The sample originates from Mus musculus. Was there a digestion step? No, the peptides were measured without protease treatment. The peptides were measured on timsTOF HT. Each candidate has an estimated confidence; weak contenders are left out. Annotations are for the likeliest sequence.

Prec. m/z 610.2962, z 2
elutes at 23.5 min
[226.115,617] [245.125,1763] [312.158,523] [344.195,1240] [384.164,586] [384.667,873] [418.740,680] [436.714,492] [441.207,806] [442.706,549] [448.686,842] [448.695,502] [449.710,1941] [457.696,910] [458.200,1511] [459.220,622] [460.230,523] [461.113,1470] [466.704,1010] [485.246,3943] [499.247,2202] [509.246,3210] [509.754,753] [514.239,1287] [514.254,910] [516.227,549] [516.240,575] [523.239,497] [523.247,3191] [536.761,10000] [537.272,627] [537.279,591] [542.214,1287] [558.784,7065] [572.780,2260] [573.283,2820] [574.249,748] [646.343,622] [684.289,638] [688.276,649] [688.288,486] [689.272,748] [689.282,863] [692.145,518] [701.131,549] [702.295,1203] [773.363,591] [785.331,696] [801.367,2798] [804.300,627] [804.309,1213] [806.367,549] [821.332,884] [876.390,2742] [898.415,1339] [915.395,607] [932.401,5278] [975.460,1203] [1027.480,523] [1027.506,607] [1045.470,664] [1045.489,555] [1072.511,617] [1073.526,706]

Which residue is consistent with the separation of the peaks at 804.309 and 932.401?
Observed 128.092, residue mass 128.095, matched to lysine (K).

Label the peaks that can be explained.
536.761 y10²⁺
932.401 b8
523.247 b9²⁺
573.283 b10²⁺ 13C
876.390 y8
572.780 b10²⁺
245.125 b2
461.113 internal DDDD
514.239 b9-H2O²⁺
344.195 b3
804.309 b7
975.460 y9
466.704 b8²⁺
457.696 b8-H2O²⁺
689.282 b6
441.207 b4-H2O
574.249 b5
459.220 b4
646.343 y6
1072.511 y10
1045.489 b9
1027.480 b9-H2O

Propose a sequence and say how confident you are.
FPVDDDDKIVG, probability 99%

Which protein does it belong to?
Anionic trypsin-2 (Prss2, P07146), residues 16 to 26 (other genes whose proteins hold it: 7).

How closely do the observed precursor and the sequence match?
The mass error is +0.8 ppm, as the calculated m/z is 610.2957.